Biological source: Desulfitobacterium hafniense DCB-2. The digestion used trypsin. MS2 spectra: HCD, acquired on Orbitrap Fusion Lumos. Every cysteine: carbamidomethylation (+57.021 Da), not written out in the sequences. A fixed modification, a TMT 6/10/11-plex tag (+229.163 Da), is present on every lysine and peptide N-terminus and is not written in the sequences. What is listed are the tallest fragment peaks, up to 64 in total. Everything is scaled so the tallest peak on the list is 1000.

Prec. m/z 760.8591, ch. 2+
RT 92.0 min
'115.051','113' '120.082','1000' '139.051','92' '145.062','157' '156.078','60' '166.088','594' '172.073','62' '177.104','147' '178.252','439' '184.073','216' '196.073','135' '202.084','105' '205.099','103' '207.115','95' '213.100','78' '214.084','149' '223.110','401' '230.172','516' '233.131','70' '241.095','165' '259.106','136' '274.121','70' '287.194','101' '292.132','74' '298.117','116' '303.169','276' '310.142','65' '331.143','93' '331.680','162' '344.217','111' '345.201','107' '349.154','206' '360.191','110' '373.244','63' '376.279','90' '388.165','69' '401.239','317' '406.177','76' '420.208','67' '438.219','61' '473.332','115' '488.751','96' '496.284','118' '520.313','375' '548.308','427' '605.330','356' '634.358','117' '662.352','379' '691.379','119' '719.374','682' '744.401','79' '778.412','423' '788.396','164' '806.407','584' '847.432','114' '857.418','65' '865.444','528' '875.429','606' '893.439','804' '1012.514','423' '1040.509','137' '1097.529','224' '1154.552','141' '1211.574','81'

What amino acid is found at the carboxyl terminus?
Phenylalanine, F.

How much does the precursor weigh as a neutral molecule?
From (m/z − 1.00728) × 2 we get 1519.704 Da.

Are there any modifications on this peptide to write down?
Negative.

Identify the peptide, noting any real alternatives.
1. GGGFGGGSSFGGGSGF, probability 99%

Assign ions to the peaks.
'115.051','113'[int GG] '120.082','1000'[imm. F] '139.051','92'[n/a] '145.062','157'[int GS] '156.078','60'[n/a] '166.088','594'[y1] '172.073','62'[int GGG] '177.104','147'[n/a] '178.252','439'[n/a] '184.073','216'[int GGS-H2O] '196.073','135'[n/a] '202.084','105'[int GGS] '205.099','103'[y2-H2O] '207.115','95'[n/a] '213.100','78'[n/a] '214.084','149'[n/a] '223.110','401'[y2] '230.172','516'[whole tag] '233.131','70'[n/a] '241.095','165'[n/a] '259.106','136'[int GGGS] '274.121','70'[n/a] '287.194','101'[b1] '292.132','74'[y3-H2O] '298.117','116'[n/a] '303.169','276'[n/a] '310.142','65'[y3] '331.143','93'[n/a] '331.680','162'[n/a] '344.217','111'[b2] '345.201','107'[n/a] '349.154','206'[y4-H2O] '360.191','110'[n/a] '373.244','63'[a3] '376.279','90'[n/a] '388.165','69'[n/a] '401.239','317'[b3] '406.177','76'[y5-H2O] '420.208','67'[n/a] '438.219','61'[n/a] '473.332','115'[n/a] '488.751','96'[n/a] '496.284','118'[n/a] '520.313','375'[a4] '548.308','427'[b4] '605.330','356'[b5] '634.358','117'[a6] '662.352','379'[b6] '691.379','119'[a7] '719.374','682'[b7] '744.401','79'[n/a] '778.412','423'[a8] '788.396','164'[b8-H2O] '806.407','584'[b8] '847.432','114'[n/a] '857.418','65'[n/a] '865.444','528'[a9] '875.429','606'[b9-H2O] '893.439','804'[b9] '1012.514','423'[a10] '1040.509','137'[b10] '1097.529','224'[b11] '1154.552','141'[b12] '1211.574','81'[b13]

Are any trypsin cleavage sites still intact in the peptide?
None.

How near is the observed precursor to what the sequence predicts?
Theoretical m/z = 760.8520, thus error = +9.3 ppm.

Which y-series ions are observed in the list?
y1, y2 and y3.

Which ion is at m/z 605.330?
m/z 605.330 is b5: the first 5 residues (GGGFG), charge 1+.